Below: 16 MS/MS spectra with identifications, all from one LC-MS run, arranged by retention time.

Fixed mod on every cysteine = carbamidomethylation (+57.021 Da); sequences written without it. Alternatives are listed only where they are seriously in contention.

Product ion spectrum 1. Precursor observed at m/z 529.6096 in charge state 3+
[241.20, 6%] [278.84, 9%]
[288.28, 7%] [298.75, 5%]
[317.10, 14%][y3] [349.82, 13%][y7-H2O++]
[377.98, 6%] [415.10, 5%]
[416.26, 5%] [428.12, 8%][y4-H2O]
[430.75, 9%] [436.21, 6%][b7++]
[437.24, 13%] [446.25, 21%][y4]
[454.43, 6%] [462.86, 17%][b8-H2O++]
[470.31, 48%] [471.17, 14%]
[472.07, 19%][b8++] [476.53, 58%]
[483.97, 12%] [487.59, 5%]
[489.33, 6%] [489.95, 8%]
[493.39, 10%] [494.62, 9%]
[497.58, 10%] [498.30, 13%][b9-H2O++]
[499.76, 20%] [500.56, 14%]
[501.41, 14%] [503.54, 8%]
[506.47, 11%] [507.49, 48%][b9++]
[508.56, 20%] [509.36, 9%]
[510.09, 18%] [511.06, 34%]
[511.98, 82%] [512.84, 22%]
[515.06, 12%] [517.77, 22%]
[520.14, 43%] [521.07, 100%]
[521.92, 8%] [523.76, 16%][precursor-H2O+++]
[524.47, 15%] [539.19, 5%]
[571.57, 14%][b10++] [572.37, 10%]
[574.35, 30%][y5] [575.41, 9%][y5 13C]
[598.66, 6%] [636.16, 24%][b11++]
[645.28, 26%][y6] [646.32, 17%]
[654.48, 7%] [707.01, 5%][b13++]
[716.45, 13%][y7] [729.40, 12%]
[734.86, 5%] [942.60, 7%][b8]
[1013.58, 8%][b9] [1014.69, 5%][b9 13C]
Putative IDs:
  KKVEEQEAAQEAAR [secure, 99%]
Explained intensity: 29%

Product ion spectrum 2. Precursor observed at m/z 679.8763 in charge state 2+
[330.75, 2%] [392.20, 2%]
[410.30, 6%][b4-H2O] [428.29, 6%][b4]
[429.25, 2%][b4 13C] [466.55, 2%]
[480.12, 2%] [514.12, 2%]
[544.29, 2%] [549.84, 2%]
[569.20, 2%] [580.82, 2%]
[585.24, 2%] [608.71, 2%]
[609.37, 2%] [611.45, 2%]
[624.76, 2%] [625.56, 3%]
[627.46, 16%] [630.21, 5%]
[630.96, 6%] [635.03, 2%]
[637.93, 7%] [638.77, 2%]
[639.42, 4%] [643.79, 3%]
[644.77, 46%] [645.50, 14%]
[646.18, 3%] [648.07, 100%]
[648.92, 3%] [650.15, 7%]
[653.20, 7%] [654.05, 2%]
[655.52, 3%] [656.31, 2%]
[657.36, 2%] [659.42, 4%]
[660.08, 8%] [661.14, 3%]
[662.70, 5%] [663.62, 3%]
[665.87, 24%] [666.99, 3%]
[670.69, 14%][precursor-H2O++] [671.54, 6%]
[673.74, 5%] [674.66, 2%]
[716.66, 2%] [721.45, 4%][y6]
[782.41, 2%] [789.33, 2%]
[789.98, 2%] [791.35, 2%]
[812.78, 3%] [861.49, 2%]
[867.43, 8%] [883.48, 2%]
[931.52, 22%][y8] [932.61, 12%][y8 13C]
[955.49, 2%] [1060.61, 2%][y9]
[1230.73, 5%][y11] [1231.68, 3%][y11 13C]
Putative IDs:
  KGLEPILQM(+15.99)TGR [probable, 90%]
Explained intensity: 18%

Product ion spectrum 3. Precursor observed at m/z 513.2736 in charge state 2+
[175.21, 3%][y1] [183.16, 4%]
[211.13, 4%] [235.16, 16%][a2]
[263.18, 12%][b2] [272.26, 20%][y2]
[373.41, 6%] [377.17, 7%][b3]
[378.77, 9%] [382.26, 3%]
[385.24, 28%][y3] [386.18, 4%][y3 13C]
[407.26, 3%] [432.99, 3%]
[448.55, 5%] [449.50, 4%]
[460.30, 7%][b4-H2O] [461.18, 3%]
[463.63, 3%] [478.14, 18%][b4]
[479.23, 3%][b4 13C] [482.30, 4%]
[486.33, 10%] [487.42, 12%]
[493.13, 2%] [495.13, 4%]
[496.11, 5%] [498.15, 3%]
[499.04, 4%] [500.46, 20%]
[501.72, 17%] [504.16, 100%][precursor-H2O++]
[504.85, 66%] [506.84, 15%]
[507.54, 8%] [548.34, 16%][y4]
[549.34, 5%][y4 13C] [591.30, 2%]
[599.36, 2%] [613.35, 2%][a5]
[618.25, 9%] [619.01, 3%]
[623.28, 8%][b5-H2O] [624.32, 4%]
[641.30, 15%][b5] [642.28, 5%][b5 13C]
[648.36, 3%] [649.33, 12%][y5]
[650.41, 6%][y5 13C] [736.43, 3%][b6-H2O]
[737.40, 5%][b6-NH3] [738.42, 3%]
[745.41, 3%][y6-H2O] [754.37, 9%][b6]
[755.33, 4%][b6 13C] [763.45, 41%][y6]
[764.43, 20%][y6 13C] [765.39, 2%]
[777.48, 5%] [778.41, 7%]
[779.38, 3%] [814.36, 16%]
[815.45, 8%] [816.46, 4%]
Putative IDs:
  VYNTYIPR [secure, 99%]
Explained intensity: 56%

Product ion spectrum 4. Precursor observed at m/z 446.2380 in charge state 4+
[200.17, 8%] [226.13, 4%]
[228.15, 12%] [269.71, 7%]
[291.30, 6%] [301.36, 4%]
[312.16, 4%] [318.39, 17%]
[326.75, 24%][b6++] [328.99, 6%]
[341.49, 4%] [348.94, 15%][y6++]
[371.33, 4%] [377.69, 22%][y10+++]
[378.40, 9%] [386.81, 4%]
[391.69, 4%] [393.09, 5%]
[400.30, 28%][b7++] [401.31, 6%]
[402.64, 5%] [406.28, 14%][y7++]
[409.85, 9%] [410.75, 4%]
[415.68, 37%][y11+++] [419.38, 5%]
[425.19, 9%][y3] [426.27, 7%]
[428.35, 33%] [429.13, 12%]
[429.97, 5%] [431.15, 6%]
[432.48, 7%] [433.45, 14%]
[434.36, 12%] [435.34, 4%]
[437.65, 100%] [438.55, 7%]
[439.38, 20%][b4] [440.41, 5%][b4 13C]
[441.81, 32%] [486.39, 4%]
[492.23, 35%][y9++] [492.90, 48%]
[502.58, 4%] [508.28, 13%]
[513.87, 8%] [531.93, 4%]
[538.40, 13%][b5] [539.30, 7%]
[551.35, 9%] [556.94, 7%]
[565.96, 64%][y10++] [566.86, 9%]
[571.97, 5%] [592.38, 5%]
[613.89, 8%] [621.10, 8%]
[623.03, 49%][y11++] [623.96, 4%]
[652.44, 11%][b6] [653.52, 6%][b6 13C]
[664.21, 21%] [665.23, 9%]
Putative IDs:
  NKPVVNFTADDGVIHR [secure, 99%]
Explained intensity: 40%

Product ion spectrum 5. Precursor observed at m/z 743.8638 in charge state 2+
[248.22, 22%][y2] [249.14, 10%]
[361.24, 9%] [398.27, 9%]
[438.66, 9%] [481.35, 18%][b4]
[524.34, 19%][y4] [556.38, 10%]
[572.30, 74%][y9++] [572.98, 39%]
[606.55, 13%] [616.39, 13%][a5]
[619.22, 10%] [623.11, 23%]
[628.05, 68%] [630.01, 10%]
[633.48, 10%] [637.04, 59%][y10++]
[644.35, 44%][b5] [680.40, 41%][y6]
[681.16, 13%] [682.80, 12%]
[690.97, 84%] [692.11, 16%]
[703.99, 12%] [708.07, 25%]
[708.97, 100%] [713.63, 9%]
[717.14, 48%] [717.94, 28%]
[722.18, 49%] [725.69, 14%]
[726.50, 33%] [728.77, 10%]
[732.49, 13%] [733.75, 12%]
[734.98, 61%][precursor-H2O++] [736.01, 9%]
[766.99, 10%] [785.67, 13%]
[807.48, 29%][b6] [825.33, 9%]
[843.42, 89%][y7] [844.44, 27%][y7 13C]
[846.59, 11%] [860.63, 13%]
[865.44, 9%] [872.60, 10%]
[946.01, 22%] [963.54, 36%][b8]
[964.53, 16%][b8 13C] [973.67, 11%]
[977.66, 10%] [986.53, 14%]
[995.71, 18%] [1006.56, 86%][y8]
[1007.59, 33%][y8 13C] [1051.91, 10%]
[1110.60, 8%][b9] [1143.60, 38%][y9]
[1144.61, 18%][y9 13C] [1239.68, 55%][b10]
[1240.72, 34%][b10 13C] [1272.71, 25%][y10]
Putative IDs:
  TLEHYYGVFETK [secure, 99%]
Explained intensity: 49%

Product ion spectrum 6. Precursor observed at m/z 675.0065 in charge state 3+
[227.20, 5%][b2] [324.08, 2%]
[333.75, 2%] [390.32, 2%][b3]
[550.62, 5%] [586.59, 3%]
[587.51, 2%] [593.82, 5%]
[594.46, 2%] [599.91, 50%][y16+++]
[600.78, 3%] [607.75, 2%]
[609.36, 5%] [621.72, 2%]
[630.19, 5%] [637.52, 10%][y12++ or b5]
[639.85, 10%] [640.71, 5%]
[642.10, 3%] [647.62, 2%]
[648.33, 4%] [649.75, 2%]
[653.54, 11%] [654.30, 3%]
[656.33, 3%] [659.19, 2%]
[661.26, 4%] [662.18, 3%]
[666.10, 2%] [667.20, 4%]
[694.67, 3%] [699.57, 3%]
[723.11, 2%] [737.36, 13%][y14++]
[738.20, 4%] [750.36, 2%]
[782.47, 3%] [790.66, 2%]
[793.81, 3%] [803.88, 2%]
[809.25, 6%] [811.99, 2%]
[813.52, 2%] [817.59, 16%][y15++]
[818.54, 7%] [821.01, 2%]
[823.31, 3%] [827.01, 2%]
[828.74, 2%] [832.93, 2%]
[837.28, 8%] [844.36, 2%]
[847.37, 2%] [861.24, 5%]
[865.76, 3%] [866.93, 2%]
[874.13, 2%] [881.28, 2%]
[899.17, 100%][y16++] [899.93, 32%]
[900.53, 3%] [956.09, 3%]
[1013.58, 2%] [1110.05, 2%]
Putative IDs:
  LIYCSLTGYGQTGPLSHR [probable, 90%]
Explained intensity: 48%

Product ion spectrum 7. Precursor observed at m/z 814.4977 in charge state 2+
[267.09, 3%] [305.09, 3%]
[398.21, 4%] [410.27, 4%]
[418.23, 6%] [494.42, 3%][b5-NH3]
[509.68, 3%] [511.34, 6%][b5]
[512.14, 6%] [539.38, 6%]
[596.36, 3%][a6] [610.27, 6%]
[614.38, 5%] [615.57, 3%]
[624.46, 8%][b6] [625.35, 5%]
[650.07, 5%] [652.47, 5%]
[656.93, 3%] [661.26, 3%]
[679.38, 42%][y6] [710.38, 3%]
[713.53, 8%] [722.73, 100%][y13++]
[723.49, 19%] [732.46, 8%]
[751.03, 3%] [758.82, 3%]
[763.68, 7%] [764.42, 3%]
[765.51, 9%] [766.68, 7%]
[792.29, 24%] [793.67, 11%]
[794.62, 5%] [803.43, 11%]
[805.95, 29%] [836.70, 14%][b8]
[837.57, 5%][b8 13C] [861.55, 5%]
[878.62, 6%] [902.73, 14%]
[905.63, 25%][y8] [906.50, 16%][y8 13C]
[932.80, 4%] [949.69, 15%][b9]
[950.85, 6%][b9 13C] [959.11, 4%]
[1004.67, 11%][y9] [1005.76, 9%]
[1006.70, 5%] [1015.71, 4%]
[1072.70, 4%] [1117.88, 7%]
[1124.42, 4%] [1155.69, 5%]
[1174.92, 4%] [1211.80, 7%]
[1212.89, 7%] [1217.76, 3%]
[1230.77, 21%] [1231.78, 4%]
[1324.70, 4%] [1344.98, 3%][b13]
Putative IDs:
  IAPTQLVIIPVAQHK [secure, 99%]
Explained intensity: 43%

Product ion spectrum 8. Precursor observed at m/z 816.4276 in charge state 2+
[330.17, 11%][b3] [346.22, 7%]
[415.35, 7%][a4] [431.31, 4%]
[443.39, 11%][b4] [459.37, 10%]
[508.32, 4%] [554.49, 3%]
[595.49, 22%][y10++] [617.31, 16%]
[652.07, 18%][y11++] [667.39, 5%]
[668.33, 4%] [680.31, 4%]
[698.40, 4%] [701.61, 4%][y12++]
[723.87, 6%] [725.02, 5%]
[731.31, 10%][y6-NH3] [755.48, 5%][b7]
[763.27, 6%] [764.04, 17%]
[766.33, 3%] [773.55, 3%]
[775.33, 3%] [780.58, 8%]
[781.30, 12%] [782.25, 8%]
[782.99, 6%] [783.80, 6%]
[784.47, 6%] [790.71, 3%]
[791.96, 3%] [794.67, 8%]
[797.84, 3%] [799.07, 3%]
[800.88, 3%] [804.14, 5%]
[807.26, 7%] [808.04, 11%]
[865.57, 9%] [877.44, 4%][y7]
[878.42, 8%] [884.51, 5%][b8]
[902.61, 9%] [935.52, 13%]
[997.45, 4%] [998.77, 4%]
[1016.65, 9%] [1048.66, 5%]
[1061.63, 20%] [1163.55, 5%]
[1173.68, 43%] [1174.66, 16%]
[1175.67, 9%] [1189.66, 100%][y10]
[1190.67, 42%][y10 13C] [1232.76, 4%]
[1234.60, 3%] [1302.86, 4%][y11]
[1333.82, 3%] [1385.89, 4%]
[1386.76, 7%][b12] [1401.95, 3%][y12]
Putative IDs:
  VMVIPTNEELM(+15.99)IAR [probable, 90%]
Explained intensity: 41%

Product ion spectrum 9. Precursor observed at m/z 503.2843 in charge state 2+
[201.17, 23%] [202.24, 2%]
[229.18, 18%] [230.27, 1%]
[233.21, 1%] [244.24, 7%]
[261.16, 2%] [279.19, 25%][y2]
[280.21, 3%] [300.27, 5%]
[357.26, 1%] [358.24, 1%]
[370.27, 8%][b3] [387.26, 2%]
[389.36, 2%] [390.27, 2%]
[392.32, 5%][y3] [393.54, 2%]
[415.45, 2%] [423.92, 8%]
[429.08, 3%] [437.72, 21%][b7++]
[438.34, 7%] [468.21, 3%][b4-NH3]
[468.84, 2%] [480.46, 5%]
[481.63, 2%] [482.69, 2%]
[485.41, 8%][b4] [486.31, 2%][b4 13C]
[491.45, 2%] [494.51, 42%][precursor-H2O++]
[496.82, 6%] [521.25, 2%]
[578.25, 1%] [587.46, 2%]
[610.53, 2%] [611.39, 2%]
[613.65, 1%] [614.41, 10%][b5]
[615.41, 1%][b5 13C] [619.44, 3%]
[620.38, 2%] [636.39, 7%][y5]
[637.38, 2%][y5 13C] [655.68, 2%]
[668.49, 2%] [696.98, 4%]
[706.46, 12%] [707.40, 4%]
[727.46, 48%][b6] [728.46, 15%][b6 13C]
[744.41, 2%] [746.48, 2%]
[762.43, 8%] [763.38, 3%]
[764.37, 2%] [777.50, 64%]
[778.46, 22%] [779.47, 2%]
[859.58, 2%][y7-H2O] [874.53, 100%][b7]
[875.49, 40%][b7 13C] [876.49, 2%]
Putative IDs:
  KLQDELFI [secure, 99%]
Explained intensity: 57%

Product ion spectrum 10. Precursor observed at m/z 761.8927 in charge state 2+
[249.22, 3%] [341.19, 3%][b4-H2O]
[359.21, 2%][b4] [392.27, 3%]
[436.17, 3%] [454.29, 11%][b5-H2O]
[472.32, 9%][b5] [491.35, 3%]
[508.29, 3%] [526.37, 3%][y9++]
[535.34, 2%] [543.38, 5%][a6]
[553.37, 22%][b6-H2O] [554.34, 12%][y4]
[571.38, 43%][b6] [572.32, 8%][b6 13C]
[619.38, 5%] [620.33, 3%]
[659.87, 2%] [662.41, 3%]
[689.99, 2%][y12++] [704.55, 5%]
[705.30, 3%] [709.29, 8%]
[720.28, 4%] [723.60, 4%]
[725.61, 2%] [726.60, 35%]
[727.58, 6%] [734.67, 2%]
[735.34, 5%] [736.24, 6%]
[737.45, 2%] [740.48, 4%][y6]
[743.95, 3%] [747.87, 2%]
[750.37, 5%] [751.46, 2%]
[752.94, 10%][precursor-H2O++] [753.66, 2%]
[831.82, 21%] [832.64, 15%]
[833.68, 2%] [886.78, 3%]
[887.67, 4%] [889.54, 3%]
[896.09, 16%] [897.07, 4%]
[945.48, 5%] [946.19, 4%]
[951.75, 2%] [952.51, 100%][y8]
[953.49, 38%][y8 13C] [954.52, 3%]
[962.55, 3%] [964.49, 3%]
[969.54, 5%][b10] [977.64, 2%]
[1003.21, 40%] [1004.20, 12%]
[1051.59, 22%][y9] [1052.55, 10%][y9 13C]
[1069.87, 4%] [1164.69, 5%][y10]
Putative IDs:
  SGLTLVPDDAPYFK [probable, 90%]
Explained intensity: 53%

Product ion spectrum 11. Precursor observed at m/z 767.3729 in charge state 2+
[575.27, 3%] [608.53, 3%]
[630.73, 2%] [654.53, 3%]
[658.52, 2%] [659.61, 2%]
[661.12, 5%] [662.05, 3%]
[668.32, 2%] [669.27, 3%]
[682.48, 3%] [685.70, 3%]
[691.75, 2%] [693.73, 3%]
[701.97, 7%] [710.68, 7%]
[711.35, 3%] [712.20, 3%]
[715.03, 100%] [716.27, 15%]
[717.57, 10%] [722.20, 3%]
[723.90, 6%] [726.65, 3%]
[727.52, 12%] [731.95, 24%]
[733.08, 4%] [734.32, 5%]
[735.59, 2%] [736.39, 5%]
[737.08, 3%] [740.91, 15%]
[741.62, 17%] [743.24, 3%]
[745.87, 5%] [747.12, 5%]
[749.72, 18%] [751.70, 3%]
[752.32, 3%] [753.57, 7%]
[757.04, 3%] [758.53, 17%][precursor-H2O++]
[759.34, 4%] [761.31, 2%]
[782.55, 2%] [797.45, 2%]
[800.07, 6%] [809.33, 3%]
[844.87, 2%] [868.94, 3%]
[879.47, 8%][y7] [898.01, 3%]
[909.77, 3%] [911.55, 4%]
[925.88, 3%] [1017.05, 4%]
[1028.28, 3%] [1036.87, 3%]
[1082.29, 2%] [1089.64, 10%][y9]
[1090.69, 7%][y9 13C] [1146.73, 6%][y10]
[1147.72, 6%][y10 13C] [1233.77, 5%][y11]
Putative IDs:
  VGGSSGPLYGSFFMK [secure, 99%]
Explained intensity: 13%

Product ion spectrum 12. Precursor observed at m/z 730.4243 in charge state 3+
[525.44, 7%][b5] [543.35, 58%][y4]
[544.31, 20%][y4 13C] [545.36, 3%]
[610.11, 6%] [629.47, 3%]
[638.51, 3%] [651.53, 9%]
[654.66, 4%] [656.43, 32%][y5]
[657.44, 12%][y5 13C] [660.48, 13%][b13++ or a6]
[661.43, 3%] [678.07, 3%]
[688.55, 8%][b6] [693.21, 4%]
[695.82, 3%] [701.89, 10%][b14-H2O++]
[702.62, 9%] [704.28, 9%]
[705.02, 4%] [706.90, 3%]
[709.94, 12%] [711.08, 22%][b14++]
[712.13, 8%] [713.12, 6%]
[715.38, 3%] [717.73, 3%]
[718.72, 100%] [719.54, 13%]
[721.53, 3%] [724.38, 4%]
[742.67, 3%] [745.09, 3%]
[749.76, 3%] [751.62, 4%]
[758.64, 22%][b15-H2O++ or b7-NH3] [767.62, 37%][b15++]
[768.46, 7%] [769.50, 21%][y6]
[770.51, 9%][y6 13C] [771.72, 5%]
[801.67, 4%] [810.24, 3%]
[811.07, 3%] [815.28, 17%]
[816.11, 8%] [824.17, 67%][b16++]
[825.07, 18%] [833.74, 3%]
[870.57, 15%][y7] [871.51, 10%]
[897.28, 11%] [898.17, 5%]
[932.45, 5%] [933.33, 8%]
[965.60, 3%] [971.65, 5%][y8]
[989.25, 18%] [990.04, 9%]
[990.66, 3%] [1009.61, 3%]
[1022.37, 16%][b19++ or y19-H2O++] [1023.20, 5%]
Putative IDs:
  KVILAYSGGLDTTTIIPWLK [probable, 90%]
Explained intensity: 50%

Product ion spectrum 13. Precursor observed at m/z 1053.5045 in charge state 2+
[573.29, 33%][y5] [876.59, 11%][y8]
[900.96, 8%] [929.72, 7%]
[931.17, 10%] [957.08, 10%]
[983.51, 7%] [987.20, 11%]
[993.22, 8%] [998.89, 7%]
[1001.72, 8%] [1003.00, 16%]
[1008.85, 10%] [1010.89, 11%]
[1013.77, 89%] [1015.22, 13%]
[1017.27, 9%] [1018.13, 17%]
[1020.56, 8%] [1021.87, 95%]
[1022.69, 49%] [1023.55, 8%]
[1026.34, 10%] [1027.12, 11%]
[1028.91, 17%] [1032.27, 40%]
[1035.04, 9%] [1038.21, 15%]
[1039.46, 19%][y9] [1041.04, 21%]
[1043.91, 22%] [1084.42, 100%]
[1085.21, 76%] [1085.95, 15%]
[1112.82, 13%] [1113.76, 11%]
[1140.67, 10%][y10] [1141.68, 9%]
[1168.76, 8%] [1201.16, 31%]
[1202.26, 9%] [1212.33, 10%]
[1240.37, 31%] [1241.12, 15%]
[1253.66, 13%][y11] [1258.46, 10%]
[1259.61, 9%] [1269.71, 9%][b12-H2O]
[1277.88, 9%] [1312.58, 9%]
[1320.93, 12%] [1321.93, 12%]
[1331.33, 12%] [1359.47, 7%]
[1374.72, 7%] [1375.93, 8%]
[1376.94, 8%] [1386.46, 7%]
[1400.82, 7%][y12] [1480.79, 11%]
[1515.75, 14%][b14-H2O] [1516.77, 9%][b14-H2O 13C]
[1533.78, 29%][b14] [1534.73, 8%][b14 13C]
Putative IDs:
  FDEGSGLFITYGFVPVDDK [probable, 90%]
Explained intensity: 14%

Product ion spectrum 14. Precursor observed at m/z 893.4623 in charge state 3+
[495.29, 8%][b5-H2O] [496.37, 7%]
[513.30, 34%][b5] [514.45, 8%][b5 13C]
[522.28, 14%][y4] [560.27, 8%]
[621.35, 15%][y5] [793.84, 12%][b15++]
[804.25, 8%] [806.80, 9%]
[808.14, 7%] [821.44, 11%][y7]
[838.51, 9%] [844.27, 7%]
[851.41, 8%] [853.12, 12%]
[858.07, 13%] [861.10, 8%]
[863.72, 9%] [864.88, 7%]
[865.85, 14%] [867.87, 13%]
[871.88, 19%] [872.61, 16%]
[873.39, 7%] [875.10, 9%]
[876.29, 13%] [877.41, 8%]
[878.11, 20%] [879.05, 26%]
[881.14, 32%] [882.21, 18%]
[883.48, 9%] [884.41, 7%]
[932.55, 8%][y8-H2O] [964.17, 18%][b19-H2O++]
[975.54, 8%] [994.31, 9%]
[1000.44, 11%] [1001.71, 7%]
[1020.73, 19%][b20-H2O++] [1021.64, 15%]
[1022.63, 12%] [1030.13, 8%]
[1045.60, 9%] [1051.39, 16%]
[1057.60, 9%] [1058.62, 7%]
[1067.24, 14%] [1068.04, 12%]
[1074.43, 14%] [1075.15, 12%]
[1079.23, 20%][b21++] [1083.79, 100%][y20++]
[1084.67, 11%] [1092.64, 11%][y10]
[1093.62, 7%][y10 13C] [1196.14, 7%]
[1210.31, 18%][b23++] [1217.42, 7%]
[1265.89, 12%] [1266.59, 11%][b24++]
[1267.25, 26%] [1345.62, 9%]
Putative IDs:
  TQLGIPGFEQDGPFVAAESLVDFIK [probable, 90%]
Explained intensity: 36%

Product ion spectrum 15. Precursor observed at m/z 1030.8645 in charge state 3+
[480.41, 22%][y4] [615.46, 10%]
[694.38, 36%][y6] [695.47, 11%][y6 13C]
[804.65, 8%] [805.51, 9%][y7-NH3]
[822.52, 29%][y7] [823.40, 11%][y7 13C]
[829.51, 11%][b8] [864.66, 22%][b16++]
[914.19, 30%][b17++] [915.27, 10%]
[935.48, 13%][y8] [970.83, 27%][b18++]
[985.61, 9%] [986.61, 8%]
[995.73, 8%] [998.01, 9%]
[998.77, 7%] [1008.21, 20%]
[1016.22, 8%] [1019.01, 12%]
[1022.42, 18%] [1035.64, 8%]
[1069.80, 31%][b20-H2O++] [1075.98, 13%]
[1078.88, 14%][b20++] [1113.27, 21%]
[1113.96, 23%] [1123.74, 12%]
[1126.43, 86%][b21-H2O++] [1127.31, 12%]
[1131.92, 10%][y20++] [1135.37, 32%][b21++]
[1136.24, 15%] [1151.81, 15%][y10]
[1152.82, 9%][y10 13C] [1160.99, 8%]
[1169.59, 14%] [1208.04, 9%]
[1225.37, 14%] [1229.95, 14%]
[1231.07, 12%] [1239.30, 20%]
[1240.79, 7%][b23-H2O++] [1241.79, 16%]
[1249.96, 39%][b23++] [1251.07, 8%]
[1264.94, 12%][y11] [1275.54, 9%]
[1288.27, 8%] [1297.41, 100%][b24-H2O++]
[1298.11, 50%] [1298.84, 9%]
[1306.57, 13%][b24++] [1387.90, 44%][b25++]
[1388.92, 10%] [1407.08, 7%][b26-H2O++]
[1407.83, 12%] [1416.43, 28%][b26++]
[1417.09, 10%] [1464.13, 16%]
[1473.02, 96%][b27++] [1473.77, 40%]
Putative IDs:
  LALETGEDPANNPIEYVLESIQTIYGIK [probable, 90%]
Explained intensity: 60%

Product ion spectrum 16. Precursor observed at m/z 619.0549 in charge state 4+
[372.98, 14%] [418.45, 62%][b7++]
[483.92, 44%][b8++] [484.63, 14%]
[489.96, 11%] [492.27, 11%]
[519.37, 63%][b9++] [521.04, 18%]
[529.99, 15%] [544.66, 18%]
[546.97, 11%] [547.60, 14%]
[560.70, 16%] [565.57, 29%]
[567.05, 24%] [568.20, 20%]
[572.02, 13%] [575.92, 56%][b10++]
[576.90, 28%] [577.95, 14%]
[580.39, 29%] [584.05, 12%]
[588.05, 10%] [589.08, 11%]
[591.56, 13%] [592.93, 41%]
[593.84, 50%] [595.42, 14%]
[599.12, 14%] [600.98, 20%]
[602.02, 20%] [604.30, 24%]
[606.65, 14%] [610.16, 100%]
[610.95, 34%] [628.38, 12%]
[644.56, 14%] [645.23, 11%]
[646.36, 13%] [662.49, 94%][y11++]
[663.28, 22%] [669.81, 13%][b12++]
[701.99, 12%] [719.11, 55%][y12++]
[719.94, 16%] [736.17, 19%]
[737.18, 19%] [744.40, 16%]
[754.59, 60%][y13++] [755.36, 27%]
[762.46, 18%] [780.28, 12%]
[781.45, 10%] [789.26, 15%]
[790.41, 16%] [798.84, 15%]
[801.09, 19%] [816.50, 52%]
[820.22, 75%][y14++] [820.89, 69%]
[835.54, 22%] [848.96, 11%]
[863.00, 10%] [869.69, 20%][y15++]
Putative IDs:
  IHIDPCVMALSTENHSFLNFK [probable, 90%]
Explained intensity: 33%

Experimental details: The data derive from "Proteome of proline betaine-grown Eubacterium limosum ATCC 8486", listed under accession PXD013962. Sample species: Eubacterium limosum. The sample: strain: ATCC 8486; material: cells; medium: defined medium with 50 mM proline betaine; treatment: growth substrate proline betaine. Proteolytic enzyme: trypsin. Measured on Orbitrap Fusion. Low-resolution MS/MS; allow 0.5 m/z on fragment masses.